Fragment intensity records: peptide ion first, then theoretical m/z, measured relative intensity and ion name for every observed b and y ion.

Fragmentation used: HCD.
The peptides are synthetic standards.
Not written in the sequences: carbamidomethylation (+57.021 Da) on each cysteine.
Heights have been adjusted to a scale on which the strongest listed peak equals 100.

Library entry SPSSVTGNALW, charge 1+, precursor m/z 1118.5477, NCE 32
-----
  801.374 100 <b9>
  559.272 37 <b6>
  458.225 34 <b5>
  730.337 34 <b8>
  272.124 30 <b3>
  359.156 26 <b4>
  914.458 22 <b10>
  185.092 20 <b2>
  318.181 17 <y2>
  616.294 16 <b7>
  661.330 14 <y6>
  205.097 10 <y1>
-----

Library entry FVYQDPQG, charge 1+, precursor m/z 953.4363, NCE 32
-----
  301.151 100 <y3>
  247.144 31 <b2>
  416.178 16 <y4>
  204.098 14 <y2>
  410.207 7 <b3>
  653.293 5 <b5>
  538.266 2 <b4>
  544.236 2 <y5>
-----

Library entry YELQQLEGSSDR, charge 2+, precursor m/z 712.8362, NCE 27
-----
  293.113 100 <b2>
  891.417 80 <y8>
  650.274 67 <y6>
  763.358 66 <y7>
  521.231 56 <y5>
  1019.475 45 <y9>
  1132.559 43 <y10>
  406.197 22 <b3>
  566.783 19 <y10^2+>
  534.256 15 <b4>
  662.314 13 <b5>
  175.119 8 <y1>
  377.178 8 <y3>
  464.210 8 <y4>
  775.398 8 <b6>
  510.241 6 <y9^2+>
  904.441 5 <b7>
  290.146 4 <y2>
  1261.602 4 <y11>
  446.212 2 <y8^2+>
  631.305 2 <y11^2+>
-----

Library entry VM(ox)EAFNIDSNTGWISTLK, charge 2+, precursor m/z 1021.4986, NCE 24
-----
  1221.611 100 <y11>
  1448.738 54 <y13>
  448.277 42 <y4>
  447.191 39 <b4>
  1595.806 36 <y14>
  821.386 33 <b7>
  1334.695 33 <y12>
  1106.584 29 <y10>
  247.111 26 <b2>
  376.154 26 <b3>
  561.361 23 <y5>
  594.259 23 <b5>
  708.302 18 <b6>
  1795.886 17 <y16>
  804.461 13 <y7>
  905.509 13 <y8>
  1666.844 12 <y15>
  361.245 10 <y3>
  936.413 10 <b8>
  1019.552 10 <y9>
  260.197 7 <y2>
  747.440 6 <y6>
  1594.721 6 <b14>
  147.113 5 <y1>
  898.447 5 <y16^2+>
  971.964 5 <y17^2+>
  1481.637 5 <b13>
  1238.536 4 <b11>
  1023.445 2 <b9>
  1137.488 2 <b10>
-----

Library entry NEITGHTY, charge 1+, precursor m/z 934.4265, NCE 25
-----
  652.305 100 <b6>
  753.353 81 <b7>
  578.257 56 <y5>
  420.188 40 <y3>
  477.209 26 <y4>
  691.341 25 <y6>
  244.093 5 <b2>
  357.177 5 <b3>
  458.225 5 <b4>
  515.246 3 <b5>
  820.384 3 <y7>
-----